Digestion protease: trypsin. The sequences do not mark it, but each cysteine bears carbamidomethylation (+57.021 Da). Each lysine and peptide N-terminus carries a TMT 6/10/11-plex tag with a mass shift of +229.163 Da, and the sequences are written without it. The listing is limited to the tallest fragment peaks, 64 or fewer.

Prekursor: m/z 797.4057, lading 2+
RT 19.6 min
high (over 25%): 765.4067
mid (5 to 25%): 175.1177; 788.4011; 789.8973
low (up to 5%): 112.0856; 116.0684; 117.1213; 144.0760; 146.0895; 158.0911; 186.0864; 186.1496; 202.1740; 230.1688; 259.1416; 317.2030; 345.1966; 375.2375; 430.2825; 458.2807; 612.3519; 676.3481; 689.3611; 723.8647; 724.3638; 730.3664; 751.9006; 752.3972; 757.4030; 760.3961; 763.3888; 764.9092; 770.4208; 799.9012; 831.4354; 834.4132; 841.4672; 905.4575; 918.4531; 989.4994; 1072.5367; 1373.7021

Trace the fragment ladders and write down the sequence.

Precursor neutral mass is 1592.797 Da (m/z 797.4057, charge state 2+).

y series read C-terminus first; origin at water plus a proton (19.018):
y1 175.1177: +156.0999 = R
y3 375.2375: +200.1198 = maybe L/I + S, or T + V; order not shown
y? 689.3611: +314.1236 = maybe Q + W; order not shown
y? 760.3961: +71.0350 = A
y? 831.4354: +71.0393 = A
y? 918.4531: +87.0177 = S
y? 989.4994: +71.0463 = A
What is left from the last y ion to MH+: 604.30 = a gap that this step does not resolve

b series, N-terminal end first, starting from the mass of a proton (1.007):
b1 345.1966: +344.1893 = D with the terminal +229.16
b2 458.2807: +113.0841 = L/I
b4 676.3481: +218.0674 = maybe A + M(+15.99), or M + S; order not shown
b5 763.3888: +87.0407 = S
b6 834.4132: +71.0244 = A
b7 905.4575: +71.0443 = A

Across the two ladders, b 458.2807 to the complement of y 989.4994: 147.03 = M(+15.99)

Putting the steps together: DLM[Oxidation]ASAA<gap 314.1236><gap 200.1198>R. This is not a full sequence. Mass does not tell L from I, so L stands for either.

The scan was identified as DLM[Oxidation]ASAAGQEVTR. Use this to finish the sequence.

Gap 314.1236 -> GQE (314.123)
Gap 200.1198 -> VT (200.116)
The whole peptide comes to 1592.803 Da, against 1592.797 measured.

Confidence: high
Peak assignments: 112.0856 (immonium R-NH3), 158.0911 (y1-NH3), 175.1177 (y1), 230.1688 (tag ion), 259.1416 (y2-NH3), 317.2030 (a1), 345.1966 (b1), 375.2375 (y3), 430.2825 (a2), 458.2807 (b2), 612.3519 (b4-CH4SO), 676.3481 (b4), 689.3611 (y6), 760.3961 (y7), 763.3888 (b5), 765.4067 (parent-CH4SO++), 770.4208 (b6-CH4SO), 788.4011 (parent-H2O++), 831.4354 (y8), 834.4132 (b6), 905.4575 (b7), 918.4531 (y9), 989.4994 (y10), 1072.5367 (b9-H2O)